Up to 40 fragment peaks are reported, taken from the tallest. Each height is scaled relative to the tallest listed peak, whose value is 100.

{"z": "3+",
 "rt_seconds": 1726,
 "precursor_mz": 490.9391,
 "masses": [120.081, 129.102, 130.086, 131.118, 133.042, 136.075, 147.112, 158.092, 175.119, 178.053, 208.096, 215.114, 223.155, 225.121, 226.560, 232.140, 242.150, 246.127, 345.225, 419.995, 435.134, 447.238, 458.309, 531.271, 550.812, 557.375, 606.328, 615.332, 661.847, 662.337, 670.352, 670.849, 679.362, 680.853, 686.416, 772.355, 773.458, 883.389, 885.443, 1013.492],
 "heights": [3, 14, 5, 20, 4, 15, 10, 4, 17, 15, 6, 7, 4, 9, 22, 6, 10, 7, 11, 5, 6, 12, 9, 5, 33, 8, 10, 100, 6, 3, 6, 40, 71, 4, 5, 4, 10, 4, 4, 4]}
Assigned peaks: 615.332: y11^2; 679.362: y12^2; 670.849: y12-NH3^2; 550.812: y10^2; 175.119: y1; 345.225: y3; 606.328: y11-H2O^2; 242.150: b2; 773.458: y7; 225.121: b2-NH3; 458.309: y4; 557.375: y5; 215.114: y2-NH3; 670.352: y12-H2O^2; 232.140: y2; 686.416: y6; 1013.492: b9; 158.092: y1-NH3
Call: IQEGNRSEVIIGR, almost certain, 99%
Calculated mass: 1469.7950 Da; Intensity explained: 67%; Cleavages seen: 10 of 12; Protein's organism: Fervidobacterium changbaicum; Precursor neutral mass: 1469.795 Da

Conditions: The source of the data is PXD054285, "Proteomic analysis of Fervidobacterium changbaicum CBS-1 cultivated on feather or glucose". Source organism: Fervidobacterium changbaicum. Conditions of this sample: strain: CBS-1; genome: CP026721. Proteolysis was carried out with trypsin. Note that the instrument was Orbitrap Exploris 480.